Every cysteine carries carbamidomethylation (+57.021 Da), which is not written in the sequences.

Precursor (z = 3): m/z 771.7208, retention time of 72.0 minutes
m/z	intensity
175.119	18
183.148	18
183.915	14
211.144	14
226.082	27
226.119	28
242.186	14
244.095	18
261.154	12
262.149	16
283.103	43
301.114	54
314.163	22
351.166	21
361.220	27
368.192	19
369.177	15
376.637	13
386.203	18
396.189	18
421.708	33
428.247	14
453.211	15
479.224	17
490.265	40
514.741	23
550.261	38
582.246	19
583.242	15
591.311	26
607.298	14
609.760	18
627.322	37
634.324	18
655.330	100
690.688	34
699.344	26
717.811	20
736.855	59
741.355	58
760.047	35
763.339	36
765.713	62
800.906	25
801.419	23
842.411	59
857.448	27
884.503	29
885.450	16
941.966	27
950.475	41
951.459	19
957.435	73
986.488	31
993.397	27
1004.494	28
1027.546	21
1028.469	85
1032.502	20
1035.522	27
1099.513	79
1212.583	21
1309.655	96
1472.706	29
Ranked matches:
1. ENGLGELKYPLAADTNHEVSR - 99%
Modifications: none
Calculated monoisotopic mass: 2312.1397 Da
Bonds covered: 18 of 20
Species: Bacillus atrophaeus
Precursor neutral mass: 2312.141 Da
Fragment matches: y1 = 175.119; int. PL-CO = 183.148; int. PL = 211.144; b2-H2O = 226.082; int. LK = 242.186; b2 = 244.095; y2 = 262.149; b3-H2O = 283.103; b3 = 301.114; y5++ = 314.163; y3 = 361.220; b4-H2O = 396.189; y7++ = 421.708; int. GELK = 428.247; b5-H2O = 453.211; y8++ = 479.224; y4 = 490.265; y9++ = 514.741; y10++ = 550.261; b6-H2O = 582.246; b6-NH3 = 583.242; y5 = 627.322; y12++ = 655.330; y19+++ = 690.688; y13++ = 736.855; y6 = 741.355; precursor-H2O+++ = 765.713; y14++ = 800.906; y7 = 842.411; y15++ = 857.448; y17-NH3++ = 941.966; y17++ = 950.475; y8 = 957.435; b9-H2O = 986.488; b9 = 1004.494; y9 = 1028.469; y19++ = 1035.522; y10 = 1099.513; y11 = 1212.583; y12 = 1309.655; y13 = 1472.706

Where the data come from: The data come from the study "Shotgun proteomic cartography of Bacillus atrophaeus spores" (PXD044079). This sample is of Bacillus atrophaeus ATCC 9372 origin. Recorded for this sample: strain: ATCC 9372; material: spores; extract: SDS-PAGE single band, trypsin digest. Proteolytic enzyme: trypsin. Data were collected on Q Exactive HF.